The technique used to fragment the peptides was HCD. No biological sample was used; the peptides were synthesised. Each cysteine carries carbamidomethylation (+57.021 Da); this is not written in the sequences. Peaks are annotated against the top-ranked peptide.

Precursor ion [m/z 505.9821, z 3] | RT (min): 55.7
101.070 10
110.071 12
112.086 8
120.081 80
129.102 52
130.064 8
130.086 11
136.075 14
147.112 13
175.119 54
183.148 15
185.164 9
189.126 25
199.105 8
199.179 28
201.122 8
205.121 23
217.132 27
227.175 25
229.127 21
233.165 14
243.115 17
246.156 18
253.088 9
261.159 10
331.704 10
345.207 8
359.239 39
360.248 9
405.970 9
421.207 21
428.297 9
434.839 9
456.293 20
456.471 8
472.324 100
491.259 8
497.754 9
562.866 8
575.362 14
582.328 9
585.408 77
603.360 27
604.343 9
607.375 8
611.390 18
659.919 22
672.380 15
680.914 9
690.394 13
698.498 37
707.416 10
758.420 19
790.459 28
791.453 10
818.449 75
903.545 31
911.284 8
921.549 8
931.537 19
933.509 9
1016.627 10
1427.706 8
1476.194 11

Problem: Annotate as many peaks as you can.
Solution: 175.119 [y1] | 246.156 [y2] | 359.239 [y3] | 472.324 [y4] | 585.408 [y5] | 698.498 [y6] | 456.293 [b4] | 603.360 [b5] | 690.394 [b6] | 818.449 [b7] | 931.537 [b8] | 229.127 [y2-NH3] | 672.380 [b6-H2O] | 428.297 [a4] | 575.362 [a5] | 790.459 [a7] | 903.545 [a8] | 199.179 [int(LL-CO)] | 227.175 [int(LL)] | 421.207 [int(SVFS)] | 101.070 [imm Q] | 112.086 [imm R-NH3] | 120.081 [imm F]

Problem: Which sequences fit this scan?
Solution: LRSVFSQLLLLAR, probability 0.99

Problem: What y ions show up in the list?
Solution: y1, y2, y3, y4, y5 and y6.

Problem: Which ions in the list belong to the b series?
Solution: b4, b5, b6, b7 and b8.